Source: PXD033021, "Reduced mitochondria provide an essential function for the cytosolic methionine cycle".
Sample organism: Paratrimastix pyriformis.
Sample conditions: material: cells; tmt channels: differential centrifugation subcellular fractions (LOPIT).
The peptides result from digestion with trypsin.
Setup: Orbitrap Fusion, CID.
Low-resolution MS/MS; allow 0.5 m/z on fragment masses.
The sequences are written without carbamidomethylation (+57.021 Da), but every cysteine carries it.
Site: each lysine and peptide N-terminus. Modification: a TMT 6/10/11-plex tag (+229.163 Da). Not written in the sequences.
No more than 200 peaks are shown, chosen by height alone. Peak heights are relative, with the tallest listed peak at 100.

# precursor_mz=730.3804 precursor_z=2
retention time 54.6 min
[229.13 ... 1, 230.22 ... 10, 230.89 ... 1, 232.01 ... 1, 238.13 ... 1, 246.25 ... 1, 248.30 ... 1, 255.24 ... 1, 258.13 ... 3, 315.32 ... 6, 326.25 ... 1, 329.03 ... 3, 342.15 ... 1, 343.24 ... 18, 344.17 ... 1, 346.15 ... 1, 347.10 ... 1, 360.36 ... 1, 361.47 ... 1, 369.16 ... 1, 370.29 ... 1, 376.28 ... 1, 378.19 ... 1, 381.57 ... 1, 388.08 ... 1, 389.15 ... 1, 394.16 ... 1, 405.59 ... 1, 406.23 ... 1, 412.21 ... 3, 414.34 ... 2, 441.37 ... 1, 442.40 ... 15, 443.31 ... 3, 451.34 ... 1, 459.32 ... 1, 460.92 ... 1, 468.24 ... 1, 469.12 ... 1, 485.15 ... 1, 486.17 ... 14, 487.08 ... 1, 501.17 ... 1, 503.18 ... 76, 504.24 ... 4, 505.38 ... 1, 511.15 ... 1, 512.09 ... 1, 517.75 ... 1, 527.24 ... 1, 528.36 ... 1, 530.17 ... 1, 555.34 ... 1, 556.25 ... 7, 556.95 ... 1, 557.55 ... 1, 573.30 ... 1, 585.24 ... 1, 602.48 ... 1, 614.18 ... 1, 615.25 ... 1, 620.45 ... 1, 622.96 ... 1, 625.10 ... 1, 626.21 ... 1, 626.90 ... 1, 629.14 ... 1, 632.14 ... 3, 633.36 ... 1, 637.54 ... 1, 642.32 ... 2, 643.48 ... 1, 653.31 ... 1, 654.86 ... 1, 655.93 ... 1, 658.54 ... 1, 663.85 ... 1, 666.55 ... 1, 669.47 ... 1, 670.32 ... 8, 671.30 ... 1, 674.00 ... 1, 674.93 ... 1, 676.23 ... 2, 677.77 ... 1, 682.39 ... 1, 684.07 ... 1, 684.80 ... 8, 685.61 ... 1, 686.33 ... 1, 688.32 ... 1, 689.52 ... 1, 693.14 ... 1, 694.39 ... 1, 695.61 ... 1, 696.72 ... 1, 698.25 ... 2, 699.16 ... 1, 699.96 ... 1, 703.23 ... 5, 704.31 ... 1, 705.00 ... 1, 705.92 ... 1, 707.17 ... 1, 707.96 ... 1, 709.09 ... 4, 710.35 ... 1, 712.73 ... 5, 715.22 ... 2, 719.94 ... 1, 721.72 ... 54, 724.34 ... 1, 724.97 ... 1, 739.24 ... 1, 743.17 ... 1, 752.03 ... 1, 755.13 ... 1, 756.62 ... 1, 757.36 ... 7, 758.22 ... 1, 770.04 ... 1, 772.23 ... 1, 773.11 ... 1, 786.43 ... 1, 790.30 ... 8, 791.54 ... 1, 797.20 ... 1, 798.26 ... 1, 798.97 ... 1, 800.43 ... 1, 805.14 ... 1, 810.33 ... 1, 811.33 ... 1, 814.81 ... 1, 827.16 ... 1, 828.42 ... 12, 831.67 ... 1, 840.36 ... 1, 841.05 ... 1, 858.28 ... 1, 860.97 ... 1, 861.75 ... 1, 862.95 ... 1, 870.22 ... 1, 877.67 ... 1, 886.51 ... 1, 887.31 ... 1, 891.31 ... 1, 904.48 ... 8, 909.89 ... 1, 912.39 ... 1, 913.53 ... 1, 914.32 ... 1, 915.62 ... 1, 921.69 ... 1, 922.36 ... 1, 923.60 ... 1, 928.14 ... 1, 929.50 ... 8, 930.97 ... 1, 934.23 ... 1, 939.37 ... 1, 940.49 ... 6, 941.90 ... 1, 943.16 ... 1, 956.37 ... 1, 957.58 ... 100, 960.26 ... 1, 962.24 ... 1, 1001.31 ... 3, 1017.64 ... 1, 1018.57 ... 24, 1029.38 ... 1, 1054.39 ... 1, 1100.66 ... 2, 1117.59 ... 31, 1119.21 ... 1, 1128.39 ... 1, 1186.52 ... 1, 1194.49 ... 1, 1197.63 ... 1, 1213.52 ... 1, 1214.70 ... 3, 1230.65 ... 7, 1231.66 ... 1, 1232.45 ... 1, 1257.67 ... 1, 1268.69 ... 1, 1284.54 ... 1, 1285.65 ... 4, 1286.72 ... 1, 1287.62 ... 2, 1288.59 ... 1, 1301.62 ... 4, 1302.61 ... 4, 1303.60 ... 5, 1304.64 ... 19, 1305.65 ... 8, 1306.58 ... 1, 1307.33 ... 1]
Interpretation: LVNNSAEPCAR
Est. probability: 99%
Modified residues: only the fixed ones; Molecular formula: C57[13C]4H103N18[15N]O20S; Mass error: +0.7 ppm; Cleavages seen: 9 of 10; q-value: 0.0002; Protein: E3 ubiquitin-protein ligase (PAPYR_5673, A0ABQ8UGX6); Position in protein: 3983-3993; Precursor neutral mass: 1458.746 Da
Assigned peaks: 503.18 y4 | 632.14 y5 | 703.23 y6 | 790.30 y7 | 904.48 y8 | 1018.57 y9 | 1117.59 y10 | 343.24 b1 | 442.40 b2 | 556.25 b3 | 670.32 b4 | 757.36 b5 | 828.42 b6 | 957.58 b7 | 1214.70 b9 | 1285.65 b10 | 486.17 y4-NH3 | 1001.31 y9-NH3 | 940.49 b7-NH3 | 315.32 a1 | 642.32 a4 | 929.50 a7 | 721.72 p-H2O^2 | 443.31 b2 isotope | 487.08 y4-NH3 isotope | 504.24 y4 isotope | 671.30 b4 isotope | 704.31 y6 isotope | 758.22 b5 isotope | 1286.72 b10 isotope